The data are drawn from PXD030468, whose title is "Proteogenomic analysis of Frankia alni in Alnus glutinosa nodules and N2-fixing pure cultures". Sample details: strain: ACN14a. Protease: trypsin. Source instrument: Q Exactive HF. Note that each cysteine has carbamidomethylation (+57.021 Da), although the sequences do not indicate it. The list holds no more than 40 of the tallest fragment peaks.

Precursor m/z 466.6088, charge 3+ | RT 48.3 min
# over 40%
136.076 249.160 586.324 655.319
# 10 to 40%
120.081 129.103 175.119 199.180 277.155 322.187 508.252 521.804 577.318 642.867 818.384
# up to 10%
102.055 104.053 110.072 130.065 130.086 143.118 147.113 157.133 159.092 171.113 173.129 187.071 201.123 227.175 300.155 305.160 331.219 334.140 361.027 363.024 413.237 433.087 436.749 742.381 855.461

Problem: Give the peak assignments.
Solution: 175.119 y1 +R | 331.219 y2 +R | 436.749 y7 2+ | 521.804 y9 2+ +GL | 586.324 y10 2+ +E | 642.867 y11 2+ +L | 227.175 b2 +IL | 413.237 b4 +EG | 742.381 y6-NH3 | 855.461 y7-NH3 | 577.318 y10-H2O 2+ | 199.180 a2 | 300.155 int. LEG | 102.055 E immonium

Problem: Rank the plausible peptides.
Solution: ILEGLLVEAERR
Conf.: very high, 99%

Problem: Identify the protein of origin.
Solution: Pup--protein ligase (pafA, Q0RLT2), residues 85 to 96.

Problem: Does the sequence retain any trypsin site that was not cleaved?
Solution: Yes, 1; the enzyme did not cut after R11.

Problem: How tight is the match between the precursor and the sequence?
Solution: The computed m/z is 466.6085; the error is therefore +0.5 ppm.

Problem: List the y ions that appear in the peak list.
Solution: y1, y2, y7, y9, y10 and y11.